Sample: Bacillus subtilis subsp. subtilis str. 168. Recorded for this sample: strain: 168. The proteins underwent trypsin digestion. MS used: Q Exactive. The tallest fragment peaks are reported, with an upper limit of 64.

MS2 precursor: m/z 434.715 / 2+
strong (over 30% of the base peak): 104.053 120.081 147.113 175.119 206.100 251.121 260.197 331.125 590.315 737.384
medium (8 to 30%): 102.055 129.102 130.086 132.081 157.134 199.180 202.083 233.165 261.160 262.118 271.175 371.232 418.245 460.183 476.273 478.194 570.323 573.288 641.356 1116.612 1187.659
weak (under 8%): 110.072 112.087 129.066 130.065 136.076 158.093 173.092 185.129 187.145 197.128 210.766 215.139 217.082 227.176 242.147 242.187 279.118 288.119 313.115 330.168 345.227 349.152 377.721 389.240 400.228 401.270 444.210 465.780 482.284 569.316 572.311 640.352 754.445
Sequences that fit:
1. MFNSEIK, probability 99%
Chemical formula: C38H61N9O12S; Intensity explained: 61%; From protein: SPbeta prophage-derived uncharacterized protein YopR (yopR, O34558); Protein positions: 1-7; Species: Bacillus subtilis; Observed mass: 867.415 Da; Residues the ladder does not order: none
Peak labels: 102.06: imm E; 104.05: imm M; 120.08: imm F; 129.10: y1-H2O; 130.09: y1-NH3; 147.11: y1; 202.08: int(NS); 217.08: int(SE); 242.19: y2-H2O; 251.12: a2; 260.20: y2; 262.12: int(FN); 279.12: b2; 313.12: int(NSE-H2O); 330.17: int(SEI); 331.13: int(NSE); 349.15: int(FNS); 371.23: y3-H2O; 389.24: y3; 444.21: int(NSEI); 476.27: y4; 478.19: int(FNSE); 573.29: y5-NH3; 590.32: y5; 737.38: y6